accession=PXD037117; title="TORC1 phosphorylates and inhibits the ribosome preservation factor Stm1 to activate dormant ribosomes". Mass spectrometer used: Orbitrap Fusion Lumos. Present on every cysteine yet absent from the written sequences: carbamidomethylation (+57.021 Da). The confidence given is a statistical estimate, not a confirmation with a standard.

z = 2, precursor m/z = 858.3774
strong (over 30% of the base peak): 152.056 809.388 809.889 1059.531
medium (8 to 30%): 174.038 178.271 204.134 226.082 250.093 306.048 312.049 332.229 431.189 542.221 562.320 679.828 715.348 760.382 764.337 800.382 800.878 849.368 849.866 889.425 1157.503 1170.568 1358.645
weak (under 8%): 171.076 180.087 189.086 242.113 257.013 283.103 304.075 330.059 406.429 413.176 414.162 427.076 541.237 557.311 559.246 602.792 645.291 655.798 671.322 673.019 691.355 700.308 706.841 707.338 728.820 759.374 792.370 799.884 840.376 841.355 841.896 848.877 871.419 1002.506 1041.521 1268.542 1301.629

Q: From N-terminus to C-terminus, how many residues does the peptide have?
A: Its length is 16 residues.

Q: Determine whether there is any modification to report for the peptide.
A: Yes, record phosphorylation on S10.

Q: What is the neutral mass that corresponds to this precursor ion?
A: The expression (m/z − 1.00728) × 2 evaluates to 1714.740 Da.

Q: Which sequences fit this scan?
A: TSAGNQGIES(ph)ETEKGK [0.98]

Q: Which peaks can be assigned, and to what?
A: 204.134 -> y2; 332.229 -> y3; 562.320 -> y5; 691.355 -> y6; 1157.503 -> y10; 700.308 -> y12(2+); 728.820 -> y13(2+); 764.337 -> y14(2+); 189.086 -> b2; 431.189 -> b5; 559.246 -> b6; 760.382 -> y7-H3PO4; 889.425 -> y8-H3PO4; 1002.506 -> y9-H3PO4; 1059.531 -> y10-H3PO4; 1268.542 -> y11-NH3; 1301.629 -> y12-H3PO4; 1358.645 -> y13-H3PO4; 679.828 -> y13-H3PO4(2+); 715.348 -> y14-H3PO4(2+); 171.076 -> b2-H2O; 242.113 -> b3-H2O; 413.176 -> b5-H2O; 414.162 -> b5-NH3; 541.237 -> b6-H2O; 542.221 -> b6-NH3; 840.376 -> b9-H2O; 809.388 -> prec-H3PO4(2+); 849.368 -> prec-H2O(2+); 849.866 -> prec-NH3(2+); 809.889 -> prec-H3PO4(2+) 13C

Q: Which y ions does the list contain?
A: y2, y3, y5, y6, y10, y12, y13 and y14.

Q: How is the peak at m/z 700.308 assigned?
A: The ion y12(2+) gives the peak at m/z 700.308; it corresponds to the last 12 residues (NQGIESETEKGK), charge 2+.